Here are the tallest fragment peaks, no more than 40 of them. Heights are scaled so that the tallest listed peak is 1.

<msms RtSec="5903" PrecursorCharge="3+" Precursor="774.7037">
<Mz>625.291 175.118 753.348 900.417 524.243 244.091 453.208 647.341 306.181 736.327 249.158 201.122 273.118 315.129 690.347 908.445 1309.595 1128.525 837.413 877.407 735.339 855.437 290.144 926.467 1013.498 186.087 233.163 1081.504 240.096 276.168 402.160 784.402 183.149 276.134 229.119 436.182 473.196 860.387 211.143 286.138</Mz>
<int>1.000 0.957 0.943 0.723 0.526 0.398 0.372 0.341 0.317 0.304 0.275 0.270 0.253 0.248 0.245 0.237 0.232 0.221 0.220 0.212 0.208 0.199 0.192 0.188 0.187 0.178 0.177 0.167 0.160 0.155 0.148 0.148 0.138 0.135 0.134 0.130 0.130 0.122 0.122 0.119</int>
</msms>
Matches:
1. SANEAFKEFGLDLFQTAYDR: confident, 99%
PTMs: none
Chemical formula: C105H152N26O34
Calculated monoisotopic mass: 2321.0964 Da
Share of listed intensity explained: 73%
Backbone bonds with an ion: 13 of 19
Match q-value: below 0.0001
Protein: histidine kinase (NITMOv2_1112, A0A0K2G9B4)
Protein positions: 474-493
Species: Nitrospira moscoviensis
Precursor neutral mass: 2321.089 Da
Peak assignments: 175.118 is y1+, 290.144 is y2+, 453.208 is y3+, 524.243 is y4+, 625.291 is y5+, 753.348 is y6+, 900.417 is y7+, 1013.498 is y8+, 1128.525 is y9+, 273.118 is b3+, 402.160 is b4+, 473.196 is b5+, 877.407 is b8+, 1309.595 is b12+, 436.182 is y3-NH3+, 735.339 is y6-H2O+, 736.327 is y6-NH3+, 186.087 is internal-AN, 201.122 is internal-LD-CO, 229.119 is internal-LD, 244.091 is internal-NE, 276.134 is internal-FQ, 276.168 is internal-FK, 286.138 is internal-GLD, 315.129 is internal-ANE

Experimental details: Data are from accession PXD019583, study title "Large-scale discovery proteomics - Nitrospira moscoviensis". Organism of origin: Nitrospira moscoviensis. Conditions of this sample: run type: fraction series; strain: M-1; genome: NZ_CP011801.1; material: cells; medium: NOB mineral salts medium with nitrite; setting: membrane bioreactor, steady state; extract: soluble protein fraction, high pH reversed-phase fractionated; fraction: high pH fraction 6. Proteolytic enzyme: trypsin. The mass spectrometer used for acquisition was Q Exactive.